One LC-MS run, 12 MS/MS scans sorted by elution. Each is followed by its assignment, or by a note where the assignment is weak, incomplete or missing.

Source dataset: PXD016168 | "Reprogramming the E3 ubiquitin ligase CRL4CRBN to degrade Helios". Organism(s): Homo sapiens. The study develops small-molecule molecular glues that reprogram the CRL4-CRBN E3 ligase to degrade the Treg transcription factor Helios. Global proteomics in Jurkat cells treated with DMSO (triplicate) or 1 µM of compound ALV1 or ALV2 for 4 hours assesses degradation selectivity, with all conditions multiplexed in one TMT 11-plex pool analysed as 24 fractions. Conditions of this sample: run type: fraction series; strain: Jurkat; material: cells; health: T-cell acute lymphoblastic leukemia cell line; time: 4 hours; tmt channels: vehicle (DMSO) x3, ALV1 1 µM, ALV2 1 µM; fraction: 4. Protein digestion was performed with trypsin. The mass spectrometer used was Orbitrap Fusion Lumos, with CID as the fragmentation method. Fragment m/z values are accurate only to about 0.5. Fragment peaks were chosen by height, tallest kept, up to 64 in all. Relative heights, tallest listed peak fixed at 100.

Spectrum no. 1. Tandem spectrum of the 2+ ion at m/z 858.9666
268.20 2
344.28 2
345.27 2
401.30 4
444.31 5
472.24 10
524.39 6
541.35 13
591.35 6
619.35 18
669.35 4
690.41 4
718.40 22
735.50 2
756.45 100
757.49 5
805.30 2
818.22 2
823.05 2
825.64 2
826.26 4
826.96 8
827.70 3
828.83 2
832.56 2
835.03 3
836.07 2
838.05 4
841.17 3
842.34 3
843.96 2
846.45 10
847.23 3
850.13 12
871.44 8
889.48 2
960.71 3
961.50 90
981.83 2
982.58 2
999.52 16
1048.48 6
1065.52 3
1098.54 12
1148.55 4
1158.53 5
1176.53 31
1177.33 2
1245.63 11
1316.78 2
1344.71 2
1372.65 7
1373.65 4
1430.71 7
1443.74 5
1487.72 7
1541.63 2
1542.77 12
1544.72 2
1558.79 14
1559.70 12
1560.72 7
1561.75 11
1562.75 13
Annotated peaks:
- 756.45: y7
- 961.50: b8
- 1176.53: b10
- 718.40: b6
- 619.35: b5
- 999.52: y9
- 541.35: y5
- 1542.77: b14
- 1098.54: y10
- 850.13: prec-H2O²⁺
- 1245.63: y11
- 846.45: b7
- 472.24: b4
- 871.44: y8
- 1372.65: b12
- 1430.71: y14
- 1048.48: b9
- 591.35: a5
- 524.39: y5-NH3
- 1158.53: b10-H2O
- 1443.74: b13
- 444.31: y4
- 757.49: y7 isotope
- 669.35: y6
- 401.30: b3
- 690.41: a6
- 1148.55: a10
- 1316.78: y12
- 344.28: b2
Putative IDs: {"(tmt)-GGGAFVQN(deam)SQPVAVR": 0.98}
Matched intensity: 76%

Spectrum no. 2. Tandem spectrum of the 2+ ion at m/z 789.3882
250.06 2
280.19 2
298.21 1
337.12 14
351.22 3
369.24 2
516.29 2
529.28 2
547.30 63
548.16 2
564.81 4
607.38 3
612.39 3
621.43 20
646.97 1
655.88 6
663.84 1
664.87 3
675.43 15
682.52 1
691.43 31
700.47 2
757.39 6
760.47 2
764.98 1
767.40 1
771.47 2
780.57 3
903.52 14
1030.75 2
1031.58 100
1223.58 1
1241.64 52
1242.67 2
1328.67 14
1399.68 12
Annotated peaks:
- 1031.58: y9 or b7
- 547.30: y5 or b3
- 1241.64: b9
- 675.43: b4 or y6
- 337.12: y3
- 903.52: y8 or b6
- 1328.67: b10
- 1399.68: b11
- 780.57: prec-H2O²⁺
- 250.06: y2
- 771.47: b5-NH3
- 1242.67: b9 isotope
Putative IDs: {"(tmt)-TSEQLDQPISAC(cam)": 0.99}
Matched intensity: 74%

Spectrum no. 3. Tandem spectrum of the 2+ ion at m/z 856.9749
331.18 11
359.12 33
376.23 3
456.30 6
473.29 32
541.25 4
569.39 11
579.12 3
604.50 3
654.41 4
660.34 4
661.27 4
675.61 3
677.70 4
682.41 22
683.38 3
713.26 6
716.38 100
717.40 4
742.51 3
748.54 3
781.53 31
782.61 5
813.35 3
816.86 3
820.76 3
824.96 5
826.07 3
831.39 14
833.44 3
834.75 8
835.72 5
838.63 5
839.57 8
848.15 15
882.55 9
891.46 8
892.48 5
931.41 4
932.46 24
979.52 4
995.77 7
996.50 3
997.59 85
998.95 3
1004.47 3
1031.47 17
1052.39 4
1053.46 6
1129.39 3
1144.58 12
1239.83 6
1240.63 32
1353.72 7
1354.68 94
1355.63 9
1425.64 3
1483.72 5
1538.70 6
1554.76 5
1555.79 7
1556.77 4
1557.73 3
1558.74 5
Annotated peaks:
- 716.38: y7
- 1354.68: y13
- 997.59: b7
- 359.12: b1 or y3
- 1240.63: b10
- 473.29: y4
- 781.53: b5
- 932.46: y9
- 682.41: b4
- 1031.47: y10
- 848.15: prec-H2O²⁺
- 831.39: y8
- 1144.58: y11
- 569.39: b3
- 331.18: a1
- 1355.63: y13 isotope
- 882.55: b6
- 1538.70: b13
- 456.30: b2
- 782.61: b5 isotope
- 717.40: y7 isotope
- 979.52: b7-H2O
- 654.41: a4
- 541.25: a3
- 813.35: y8-H2O
- 683.38: b4 isotope
- 1425.64: b12
Putative IDs: {"(tmt)-EPLLVTN(deam)GADNALR": 0.75, "none of these": 0.25}

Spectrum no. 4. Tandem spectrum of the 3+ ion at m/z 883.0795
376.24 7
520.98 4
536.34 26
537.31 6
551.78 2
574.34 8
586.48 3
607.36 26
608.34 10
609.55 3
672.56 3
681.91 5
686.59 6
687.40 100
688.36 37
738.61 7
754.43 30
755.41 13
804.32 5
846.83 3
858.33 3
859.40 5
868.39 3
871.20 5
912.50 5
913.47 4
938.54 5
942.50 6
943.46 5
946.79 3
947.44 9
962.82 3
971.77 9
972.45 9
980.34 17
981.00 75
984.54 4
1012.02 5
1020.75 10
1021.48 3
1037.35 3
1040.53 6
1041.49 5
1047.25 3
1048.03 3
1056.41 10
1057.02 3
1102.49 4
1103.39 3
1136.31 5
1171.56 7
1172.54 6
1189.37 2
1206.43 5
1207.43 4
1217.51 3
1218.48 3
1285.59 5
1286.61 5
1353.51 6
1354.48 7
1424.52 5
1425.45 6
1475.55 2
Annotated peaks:
- 687.40: b4
- 688.36: b4 isotope
- 754.43: y4
- 536.34: y2
- 607.36: y3
- 980.34: y15²⁺
- 755.41: y4 isotope
- 1020.75: b16²⁺
- 608.34: y3 isotope
- 1056.41: b17²⁺
- 971.77: y15-H2O²⁺ or y15-NH3²⁺
- 574.34: b3
- 376.24: y1
- 1171.56: b8
- 942.50: y6
- 1172.54: b8 isotope
- 537.31: y2 isotope
- 1040.53: b7
- 912.50: b6
- 1041.49: b7 isotope
- 1285.59: b9
- 943.46: y6 isotope
- 1102.49: y7
- 913.47: b6 isotope
- 1217.51: y8
- 1218.48: y8 isotope
- 1103.39: y7 isotope
- 551.78: y7²⁺
- 1475.55: y11
Putative IDs: {"(tmt)-SQEIPQQMNGSDC(cam)GMFAC(cam)K(tmt) picked at isotope +1": 0.75, "(tmt)-SQEIPQQMN(deam)GSDC(cam)GMFAC(cam)K(tmt)": 0.25}

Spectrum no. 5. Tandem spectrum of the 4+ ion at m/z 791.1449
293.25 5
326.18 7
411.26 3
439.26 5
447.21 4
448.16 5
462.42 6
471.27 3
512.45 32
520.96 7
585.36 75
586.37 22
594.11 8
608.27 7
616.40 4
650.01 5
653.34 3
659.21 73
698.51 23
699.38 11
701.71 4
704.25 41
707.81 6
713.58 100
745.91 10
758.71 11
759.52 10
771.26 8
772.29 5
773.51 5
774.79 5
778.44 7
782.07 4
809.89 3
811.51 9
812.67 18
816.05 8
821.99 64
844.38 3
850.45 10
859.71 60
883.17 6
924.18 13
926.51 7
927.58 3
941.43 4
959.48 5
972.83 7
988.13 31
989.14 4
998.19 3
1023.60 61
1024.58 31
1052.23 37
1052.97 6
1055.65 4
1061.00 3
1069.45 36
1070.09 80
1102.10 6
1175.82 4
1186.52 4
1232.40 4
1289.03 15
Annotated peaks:
- 713.58: b17³⁺
- 585.36: y5
- 659.21: b16³⁺
- 821.99: b20³⁺
- 1023.60: y9
- 859.71: b14²⁺ or b21³⁺
- 1052.23: y19²⁺
- 1069.45: b17²⁺
- 512.45: y9²⁺
- 988.13: b16²⁺
- 1024.58: y9 isotope
- 698.51: y6
- 586.37: y5 isotope
- 1289.03: b21²⁺
- 924.18: b15²⁺
- 699.38: y6 isotope
- 850.45: b14-H2O²⁺
- 745.91: b18³⁺
- 811.51: y7
- 594.11: y10²⁺
- 771.26: b4
- 926.51: y8
- 608.27: b3
- 883.17: y15²⁺
- 293.25: y5²⁺
- 959.48: b6
- 941.43: b6-H2O
- 1175.82: b19²⁺
- 471.27: y4-NH3
- 927.58: y8 isotope
Putative IDs: {"(tmt)-SQYYSTVGGSHPHSEQYPDLLPLEAR picked at isotope +1": 0.98}
Matched intensity: 72%

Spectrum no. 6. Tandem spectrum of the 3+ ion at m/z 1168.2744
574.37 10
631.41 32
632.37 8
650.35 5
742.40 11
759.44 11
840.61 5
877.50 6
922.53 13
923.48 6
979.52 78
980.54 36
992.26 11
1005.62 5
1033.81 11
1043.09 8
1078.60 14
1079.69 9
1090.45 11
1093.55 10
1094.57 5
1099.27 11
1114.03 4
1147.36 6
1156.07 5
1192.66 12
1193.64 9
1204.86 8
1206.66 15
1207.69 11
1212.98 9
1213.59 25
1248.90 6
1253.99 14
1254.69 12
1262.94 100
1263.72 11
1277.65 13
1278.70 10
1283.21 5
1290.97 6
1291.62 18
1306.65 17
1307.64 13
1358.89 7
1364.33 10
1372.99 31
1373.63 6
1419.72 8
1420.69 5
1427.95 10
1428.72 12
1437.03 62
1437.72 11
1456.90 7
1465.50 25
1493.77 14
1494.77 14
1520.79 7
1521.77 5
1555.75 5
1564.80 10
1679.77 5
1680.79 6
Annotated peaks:
- 1262.94: b22²⁺
- 979.52: y7
- 1437.03: b25²⁺
- 980.54: y7 isotope
- 631.41: y4
- 1372.99: b24²⁺
- 1213.59: b21²⁺
- 1465.50: b26²⁺
- 1291.62: b23²⁺
- 1306.65: y10
- 1206.66: b9
- 1078.60: y8
- 1493.77: b12
- 1494.77: b12 isotope
- 922.53: y6
- 1277.65: b10
- 1307.64: y10 isotope
- 1192.66: y9
- 992.26: b17²⁺
- 759.44: y5
- 1207.69: b9 isotope
- 1099.27: b19²⁺
- 742.40: y5-NH3
- 574.37: y3
- 1278.70: b10 isotope
- 1093.55: b8
- 1193.64: y9 isotope
- 1079.69: y8 isotope
- 1419.72: y11
- 1520.79: y12
- 923.48: y6 isotope
- 877.50: b6
- 1680.79: b14 isotope
- 840.61: b14²⁺
- 650.35: b4
- 1420.69: y11 isotope
- 1521.77: y12 isotope
- 1156.07: b20²⁺
- 1094.57: b8 isotope
- 1005.62: y17²⁺
- 1679.77: b14
- 1114.03: y19²⁺
Putative IDs: {"(tmt)-HGIILNSEIATN(deam)GETSDTLNNVGYQGPTK(tmt)": 0.85, "none of these": 0.15}
Matched intensity: 79%

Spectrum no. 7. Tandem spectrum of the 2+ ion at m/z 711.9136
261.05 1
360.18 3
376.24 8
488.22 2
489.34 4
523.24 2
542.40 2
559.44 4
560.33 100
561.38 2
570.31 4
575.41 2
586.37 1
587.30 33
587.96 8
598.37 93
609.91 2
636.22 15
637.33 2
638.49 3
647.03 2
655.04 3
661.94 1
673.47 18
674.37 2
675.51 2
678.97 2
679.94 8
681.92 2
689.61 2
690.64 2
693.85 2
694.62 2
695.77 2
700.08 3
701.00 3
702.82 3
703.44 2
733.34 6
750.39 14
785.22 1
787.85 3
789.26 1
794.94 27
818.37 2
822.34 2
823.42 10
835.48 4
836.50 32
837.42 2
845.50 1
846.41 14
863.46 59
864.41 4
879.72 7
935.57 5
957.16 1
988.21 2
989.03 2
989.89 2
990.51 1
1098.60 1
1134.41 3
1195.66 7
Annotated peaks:
- 560.33: y3
- 598.37: y8²⁺
- 863.46: b7
- 587.30: b5
- 836.50: y5
- 673.47: y4
- 846.41: b7-NH3
- 750.39: b6
- 376.24: y1
- 1195.66: y8
- 733.34: b6-NH3
- 935.57: y6
- 570.31: b5-NH3
- 864.41: b7 isotope
- 835.48: a7
- 655.04: y9²⁺
- 702.82: prec-H2O²⁺
- 674.37: y4 isotope
- 488.22: b4
- 837.42: y5 isotope
- 561.38: y3 isotope
Putative IDs: {"NLPYVYIPSK(tmt)": 0.99}
Matched intensity: 73%

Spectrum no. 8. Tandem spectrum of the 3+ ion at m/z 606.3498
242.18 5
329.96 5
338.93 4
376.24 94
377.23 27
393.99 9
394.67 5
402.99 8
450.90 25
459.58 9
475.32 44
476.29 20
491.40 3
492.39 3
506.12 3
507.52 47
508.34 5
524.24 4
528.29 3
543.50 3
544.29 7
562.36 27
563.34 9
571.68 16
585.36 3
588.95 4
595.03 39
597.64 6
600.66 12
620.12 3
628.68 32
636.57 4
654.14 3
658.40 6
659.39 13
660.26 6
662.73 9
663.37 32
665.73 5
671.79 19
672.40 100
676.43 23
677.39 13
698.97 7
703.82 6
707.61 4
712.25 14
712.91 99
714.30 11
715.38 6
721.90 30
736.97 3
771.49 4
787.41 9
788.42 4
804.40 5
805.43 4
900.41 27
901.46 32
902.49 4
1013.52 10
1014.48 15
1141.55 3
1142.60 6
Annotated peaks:
- 376.24: y1
- 507.52: b8²⁺
- 475.32: y2
- 628.68: b10²⁺
- 900.41: b7
- 377.23: y1 isotope
- 562.36: y3
- 450.90: b7²⁺
- 676.43: y4
- 671.79: b11²⁺
- 571.68: b9²⁺
- 677.39: y4 isotope
- 659.39: y4-NH3
- 600.66: prec-H2O³⁺
- 714.30: b5
- 1013.52: b8
- 563.34: y3 isotope
- 787.41: y5-NH3
- 662.73: b11-H2O²⁺
- 459.58: y6²⁺
- 402.99: y5²⁺
- 544.29: y3-H2O
- 658.40: y4-H2O
- 715.38: b5 isotope
- 660.26: y4-NH3 isotope
- 804.40: y5
- 771.49: b6
- 788.42: y5-NH3 isotope
- 1141.55: b9
- 528.29: b4
Putative IDs: {"(tmt)-ALGGWGELQNSVK(tmt)": 0.99}
Matched intensity: 52%

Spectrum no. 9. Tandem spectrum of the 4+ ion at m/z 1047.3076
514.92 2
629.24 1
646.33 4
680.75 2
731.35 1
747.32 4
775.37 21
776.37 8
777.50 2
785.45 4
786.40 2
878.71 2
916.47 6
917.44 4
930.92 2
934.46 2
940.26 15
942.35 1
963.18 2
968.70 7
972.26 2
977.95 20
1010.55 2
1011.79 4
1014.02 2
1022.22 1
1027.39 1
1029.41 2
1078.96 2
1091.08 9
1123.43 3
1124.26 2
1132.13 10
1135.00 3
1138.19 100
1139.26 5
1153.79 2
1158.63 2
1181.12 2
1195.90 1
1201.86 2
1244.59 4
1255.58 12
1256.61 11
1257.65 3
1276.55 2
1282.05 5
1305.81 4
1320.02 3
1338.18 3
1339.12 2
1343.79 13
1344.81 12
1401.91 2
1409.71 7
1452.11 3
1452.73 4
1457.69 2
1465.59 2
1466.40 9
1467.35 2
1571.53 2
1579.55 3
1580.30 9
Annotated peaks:
- 775.37: b5
- 977.95: b25³⁺
- 940.26: b24³⁺
- 1255.58: y12
- 1256.61: y12 isotope
- 776.37: b5 isotope
- 916.47: y9
- 785.45: y8
- 917.44: y9 isotope
- 646.33: b4
- 1579.55: y30²⁺
- 514.92: b7²⁺
- 786.40: y8 isotope
- 1158.63: y11
Putative IDs: {"(tmt)-NSSQEPRPTLSNTIQRPQLGPTANLPLEMGSGQLAPR picked at isotope +1": 0.75, "(tmt)-NSSQEPRPTLSN(deam)TIQRPQLGPTANLPLEMGSGQLAPR": 0.05, "none of these": 0.20}

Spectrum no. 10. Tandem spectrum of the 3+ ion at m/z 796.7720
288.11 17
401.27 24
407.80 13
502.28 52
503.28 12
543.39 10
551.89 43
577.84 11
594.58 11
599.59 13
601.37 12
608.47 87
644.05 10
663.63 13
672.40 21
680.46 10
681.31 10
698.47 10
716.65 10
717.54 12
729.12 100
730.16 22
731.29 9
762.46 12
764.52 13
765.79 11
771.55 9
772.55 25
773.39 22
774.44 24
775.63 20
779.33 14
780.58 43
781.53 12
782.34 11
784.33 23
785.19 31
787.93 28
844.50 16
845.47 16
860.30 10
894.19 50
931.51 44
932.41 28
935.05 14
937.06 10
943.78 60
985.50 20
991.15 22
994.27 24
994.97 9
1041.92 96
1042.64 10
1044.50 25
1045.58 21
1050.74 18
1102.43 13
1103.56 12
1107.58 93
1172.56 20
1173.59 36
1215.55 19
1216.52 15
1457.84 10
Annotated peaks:
- 729.12: b11²⁺
- 1107.58: b18²⁺
- 608.47: b9²⁺
- 943.78: b15²⁺
- 502.28: y4
- 894.19: b14²⁺
- 931.51: y8
- 551.89: b8²⁺
- 932.41: y8 isotope
- 1044.50: y9 or y18²⁺
- 772.55: b12²⁺
- 994.27: b16²⁺
- 401.27: y3
- 672.40: b4 or b10²⁺
- 1172.56: y10
- 1215.55: b9
- 1050.74: b17²⁺
- 288.11: y2
- 844.50: y7
- 1216.52: b9 isotope
- 764.52: y13²⁺
- 1102.43: b8
- 503.28: y4 isotope
- 601.37: y5
- 577.84: y10-H2O²⁺
- 860.30: b6
Putative IDs: {"(tmt)-AEELTSQNIQLSNEVTLLR picked at isotope +1": 0.98}
Matched intensity: 55%

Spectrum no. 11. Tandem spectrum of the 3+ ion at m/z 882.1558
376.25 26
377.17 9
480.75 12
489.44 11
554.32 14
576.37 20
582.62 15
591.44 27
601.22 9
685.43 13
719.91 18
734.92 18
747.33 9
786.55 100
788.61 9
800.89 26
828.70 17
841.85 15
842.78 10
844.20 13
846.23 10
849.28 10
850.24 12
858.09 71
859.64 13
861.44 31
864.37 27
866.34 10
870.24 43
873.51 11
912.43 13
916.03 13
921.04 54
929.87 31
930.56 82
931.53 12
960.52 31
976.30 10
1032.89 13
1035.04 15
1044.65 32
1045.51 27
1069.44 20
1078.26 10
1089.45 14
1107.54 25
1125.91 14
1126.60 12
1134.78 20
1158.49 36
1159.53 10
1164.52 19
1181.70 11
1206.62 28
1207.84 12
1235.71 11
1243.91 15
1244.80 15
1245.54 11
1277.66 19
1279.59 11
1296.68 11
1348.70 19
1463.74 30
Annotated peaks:
- 786.55: y5
- 930.56: y7
- 858.09: b13²⁺
- 921.04: b15-H2O²⁺
- 1044.65: y8
- 960.52: b6
- 929.87: b15²⁺
- 861.44: b5
- 1463.74: b11
- 1206.62: b8
- 591.44: y9²⁺
- 1045.51: y8 isotope
- 800.89: b12²⁺
- 376.25: y1
- 1107.54: b7
- 576.37: y3
- 1134.78: y19²⁺
- 1277.66: b9
- 1348.70: b10
- 719.91: y12²⁺
- 1035.04: b17²⁺
- 931.53: y7 isotope
- 1181.70: y9
- 489.44: y2
- 873.51: y6
- 1296.68: y10
- 1078.26: y18²⁺
- 747.33: b4
Putative IDs: {"(tmt)-FIQENVFVAAN(deam)HNGSPLSIK(tmt)": 0.95}
Matched intensity: 60%

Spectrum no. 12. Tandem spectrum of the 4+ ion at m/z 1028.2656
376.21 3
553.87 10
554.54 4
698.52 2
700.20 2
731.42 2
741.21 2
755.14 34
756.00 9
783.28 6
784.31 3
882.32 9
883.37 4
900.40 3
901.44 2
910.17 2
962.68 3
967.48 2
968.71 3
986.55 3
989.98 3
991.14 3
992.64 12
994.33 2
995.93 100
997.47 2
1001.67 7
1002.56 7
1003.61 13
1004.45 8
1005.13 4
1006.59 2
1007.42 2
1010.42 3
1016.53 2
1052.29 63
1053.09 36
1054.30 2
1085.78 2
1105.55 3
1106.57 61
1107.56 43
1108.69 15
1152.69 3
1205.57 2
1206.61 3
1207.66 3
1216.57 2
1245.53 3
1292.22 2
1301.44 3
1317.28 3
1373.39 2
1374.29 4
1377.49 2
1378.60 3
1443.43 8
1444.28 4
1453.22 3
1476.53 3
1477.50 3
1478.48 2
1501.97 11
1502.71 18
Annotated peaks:
- 1052.29: b17²⁺
- 1106.57: y7
- 1107.56: y7 isotope
- 755.14: b11²⁺
- 1003.61: y16²⁺
- 992.64: y6-NH3
- 1501.97: b26²⁺
- 553.87: y7²⁺
- 376.21: y1
- 1378.60: b10-NH3
- 1373.39: b23²⁺
- 698.52: b10²⁺
- 1205.57: y8
Putative IDs: {"(tmt)-GTNVM(ox)VTHYFLPPDDAVPSDDDLGTVPDYNQLK(tmt) picked at isotope +2": 0.90}
Matched intensity: 44%